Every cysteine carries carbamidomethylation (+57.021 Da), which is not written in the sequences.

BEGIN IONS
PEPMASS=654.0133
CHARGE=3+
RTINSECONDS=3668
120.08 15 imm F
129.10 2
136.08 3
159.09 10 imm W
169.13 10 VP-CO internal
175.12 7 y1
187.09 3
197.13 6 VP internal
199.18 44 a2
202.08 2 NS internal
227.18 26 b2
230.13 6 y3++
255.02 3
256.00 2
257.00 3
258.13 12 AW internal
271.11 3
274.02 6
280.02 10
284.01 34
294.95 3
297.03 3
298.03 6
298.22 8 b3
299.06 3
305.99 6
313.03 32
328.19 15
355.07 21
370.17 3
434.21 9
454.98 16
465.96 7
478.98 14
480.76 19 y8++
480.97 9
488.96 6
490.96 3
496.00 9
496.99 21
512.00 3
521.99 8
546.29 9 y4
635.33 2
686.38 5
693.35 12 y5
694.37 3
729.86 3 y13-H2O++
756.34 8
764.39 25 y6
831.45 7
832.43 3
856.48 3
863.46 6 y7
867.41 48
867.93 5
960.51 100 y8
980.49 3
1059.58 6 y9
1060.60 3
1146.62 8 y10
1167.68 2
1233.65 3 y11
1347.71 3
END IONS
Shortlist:
1. LIAWENSSVPVAFSHFR 0.99
PTMs: none | Bond coverage: 12 of 16 | Neutral mass: 1959.018 Da

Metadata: The sample material stems from Homo sapiens. MS/MS fragmentation: HCD.